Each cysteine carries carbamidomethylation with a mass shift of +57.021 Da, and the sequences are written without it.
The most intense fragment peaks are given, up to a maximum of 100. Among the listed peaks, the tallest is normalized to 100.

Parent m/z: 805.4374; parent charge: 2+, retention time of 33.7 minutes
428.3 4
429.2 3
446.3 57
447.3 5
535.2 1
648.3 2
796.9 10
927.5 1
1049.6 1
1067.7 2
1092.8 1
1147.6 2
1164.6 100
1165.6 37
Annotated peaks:
446.3: y4
1049.6: b9
1164.6: b10 +D
428.3: y4-H2O
535.2: b5-H2O
648.3: b6-H2O
1147.6: b10-NH3
447.3: y4 isotope
1165.6: b10 isotope
Rank 1: [-17.0265]-QLINTLLNRDPSSR [tentative, 60%]; else none of these [tentative, 40%]

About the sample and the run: The sample under study is from Arabidopsis thaliana. Recombinant protein incubated with ATP, separated by SDS-PAGE, in-gel tryptic digestion, LC-MS/MS on an LTQ Orbitrap. Protease used: trypsin. Acquisition: CID on LTQ Orbitrap. MS2 resolution: low (0.5 m/z tolerance).